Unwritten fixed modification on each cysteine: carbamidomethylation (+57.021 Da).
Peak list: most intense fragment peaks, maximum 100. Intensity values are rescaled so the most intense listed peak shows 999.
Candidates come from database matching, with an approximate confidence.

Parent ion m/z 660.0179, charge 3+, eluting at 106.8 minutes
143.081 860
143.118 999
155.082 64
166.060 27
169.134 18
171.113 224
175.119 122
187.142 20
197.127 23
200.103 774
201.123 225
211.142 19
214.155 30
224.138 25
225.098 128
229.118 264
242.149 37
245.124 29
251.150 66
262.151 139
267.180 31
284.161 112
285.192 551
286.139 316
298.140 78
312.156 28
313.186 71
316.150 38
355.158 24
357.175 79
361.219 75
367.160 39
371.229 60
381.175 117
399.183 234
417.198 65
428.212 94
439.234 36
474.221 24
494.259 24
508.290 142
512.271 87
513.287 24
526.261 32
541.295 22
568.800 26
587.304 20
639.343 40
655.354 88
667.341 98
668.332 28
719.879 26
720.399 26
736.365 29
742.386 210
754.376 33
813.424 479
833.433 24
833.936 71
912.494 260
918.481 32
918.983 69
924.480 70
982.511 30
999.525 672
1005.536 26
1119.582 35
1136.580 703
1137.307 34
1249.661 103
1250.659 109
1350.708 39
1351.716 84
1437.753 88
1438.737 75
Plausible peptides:
1) AAGIDLSTIHSVASFFVSR | 0.99
Modifications: none
Calculated mass: 1977.0320 Da
Precursor error: -0.1 ppm
Matched intensity: 83%
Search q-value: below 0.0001
Observed mass: 1977.032 Da
Order not shown by the fragments: none
Ions assigned: y1 +R = 175.12, y2 +S = 262.15, y3 +V = 361.22, y4 +F = 508.29, y5 +F = 655.35, y6 +S = 742.39, y7 +A = 813.42, y8 +V = 912.49, y9 +S = 999.53, y10 +H = 1136.58, y10++ = 568.80, y11 +I = 1249.66, y12 +T = 1350.71, y13 +S = 1437.75, y15++ +DL = 833.43, y17++ +GI = 918.48, b2 +AA = 143.08, b3 +G = 200.10, b4 +I = 313.19, b5 +D = 428.21, b6 +L = 541.30, y2-NH3 = 245.12, y9-NH3 = 982.51, y12-NH3++ = 667.34, a4 = 285.19, internal GI-CO = 143.12, internal GI = 171.11, internal LS = 201.12, internal HS = 225.10, internal ID = 229.12, internal AGI = 242.15, internal IH = 251.15, internal GID = 286.14, internal DLS-H2O = 298.14, internal DLS = 316.15, internal AGID = 357.18, internal DLST = 417.20, y11 M+1 = 1250.66

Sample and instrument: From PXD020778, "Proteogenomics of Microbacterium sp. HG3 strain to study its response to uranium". In terms of species, the sample is from Microbacterium sp. Sample details: strain: HG3. The peptides come from proteins digested with trypsin. Tandem mass spectra were obtained on Q Exactive HF.